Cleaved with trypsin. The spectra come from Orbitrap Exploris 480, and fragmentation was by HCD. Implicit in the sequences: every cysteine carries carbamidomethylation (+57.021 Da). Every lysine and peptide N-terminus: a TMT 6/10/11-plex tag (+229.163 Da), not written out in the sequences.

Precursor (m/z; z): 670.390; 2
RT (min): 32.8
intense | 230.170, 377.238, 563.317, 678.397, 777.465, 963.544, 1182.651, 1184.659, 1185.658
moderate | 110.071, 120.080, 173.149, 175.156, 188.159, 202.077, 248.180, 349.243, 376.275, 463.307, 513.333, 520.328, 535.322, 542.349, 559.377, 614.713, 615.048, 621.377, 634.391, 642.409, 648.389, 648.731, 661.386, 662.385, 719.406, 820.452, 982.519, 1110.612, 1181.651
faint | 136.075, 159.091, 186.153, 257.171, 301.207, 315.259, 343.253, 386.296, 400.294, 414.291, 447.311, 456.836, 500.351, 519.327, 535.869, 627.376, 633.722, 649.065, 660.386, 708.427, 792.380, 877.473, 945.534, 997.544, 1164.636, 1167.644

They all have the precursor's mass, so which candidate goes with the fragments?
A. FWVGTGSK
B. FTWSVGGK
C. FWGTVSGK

A; FWVGTGSK. Tally of matched b and y ions: 13 for A, 3 for B and 7 for C.

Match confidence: firm
What each peak is: 120.08 [imm(F)] | 159.09 [imm(W)] | 230.17 [cleaved tag] | 349.24 [a1] | 376.28 [y1] | 377.24 [b1] | 463.31 [y2] | 520.33 [y3] | 535.32 [a2] | 563.32 [b2] | 621.38 [y4] | 634.39 [a3] | 660.39 [y5-H2O] | 661.39 [prec-H2O(2+)] | 662.39 [b3] | 678.40 [y5] | 719.41 [b4] | 777.47 [y6] | 820.45 [b5] | 877.47 [b6] | 945.53 [y7-H2O] | 963.54 [y7]